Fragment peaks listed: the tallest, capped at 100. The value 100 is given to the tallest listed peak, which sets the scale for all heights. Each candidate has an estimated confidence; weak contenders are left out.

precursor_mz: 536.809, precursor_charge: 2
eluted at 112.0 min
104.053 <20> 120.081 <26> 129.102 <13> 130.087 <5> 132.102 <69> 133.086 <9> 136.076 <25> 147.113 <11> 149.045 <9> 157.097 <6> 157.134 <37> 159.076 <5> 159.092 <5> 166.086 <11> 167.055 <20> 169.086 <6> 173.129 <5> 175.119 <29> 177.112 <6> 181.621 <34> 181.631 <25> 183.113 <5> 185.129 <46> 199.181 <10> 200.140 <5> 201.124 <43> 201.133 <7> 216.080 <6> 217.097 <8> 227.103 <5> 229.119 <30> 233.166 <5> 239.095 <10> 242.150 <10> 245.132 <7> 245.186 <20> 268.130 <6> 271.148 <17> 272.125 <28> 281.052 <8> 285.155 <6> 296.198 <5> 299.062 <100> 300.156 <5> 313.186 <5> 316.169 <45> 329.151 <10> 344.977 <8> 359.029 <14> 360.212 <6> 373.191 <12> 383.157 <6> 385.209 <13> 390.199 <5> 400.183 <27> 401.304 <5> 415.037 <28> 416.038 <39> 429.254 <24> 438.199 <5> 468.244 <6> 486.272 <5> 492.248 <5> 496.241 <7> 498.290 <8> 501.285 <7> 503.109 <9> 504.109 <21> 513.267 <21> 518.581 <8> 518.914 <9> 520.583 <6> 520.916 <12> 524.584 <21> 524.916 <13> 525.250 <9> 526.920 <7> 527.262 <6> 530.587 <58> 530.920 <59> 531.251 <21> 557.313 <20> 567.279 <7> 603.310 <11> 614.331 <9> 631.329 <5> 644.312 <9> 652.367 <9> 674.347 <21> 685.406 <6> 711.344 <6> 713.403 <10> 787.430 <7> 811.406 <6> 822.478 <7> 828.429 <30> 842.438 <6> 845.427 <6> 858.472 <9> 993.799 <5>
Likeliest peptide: ALMLQGVDLL, 99%
Modifications: none; Elemental formula: C48H85N11O14S; Measured neutral mass: 1071.603 Da; Residues the ladder does not order: A1-L2
Fragment annotation: 132.10 [y1]; 245.19 [y2]; 360.21 [y3]; 185.13 [b2]; 316.17 [b3]; 429.25 [b4]; 557.31 [b5]; 614.33 [b6]; 713.40 [b7]; 828.43 [b8]; 498.29 [y5-H2O]; 811.41 [b8-NH3]; 157.13 [a2]; 685.41 [a7]; 272.13 [int. GVD]; 285.16 [int. QGV]; 373.19 [int. MLQ]; 385.21 [int. GVDL]; 400.18 [int. QGVD]; 486.27 [int. LMLQ]; 104.05 [imm M]

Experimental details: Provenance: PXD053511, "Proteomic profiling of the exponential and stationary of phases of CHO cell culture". Taxon: Cricetulus griseus. Cells treated briefly with cycloheximide, pelleted, RIPA lysis with sonication, semi-automated SP3 tryptic digestion; nano-LC C18 (50 cm PepMap) 140 min gradient, Orbitrap Eclipse positive-mode DDA with HCD, Orbitrap MS2. Sample details: strain: CHO-K1GS (non-antibody producing); material: cell pellet; medium: CD FortiCHO with 4 mM L-glutamine; treatment: cycloheximide before harvest; dose: 100 µg/ml for 5 min; time: 96 h (exponential phase). Protease for the digest: trypsin. Spectra were acquired by HCD fragmentation; the instrument was Orbitrap Eclipse.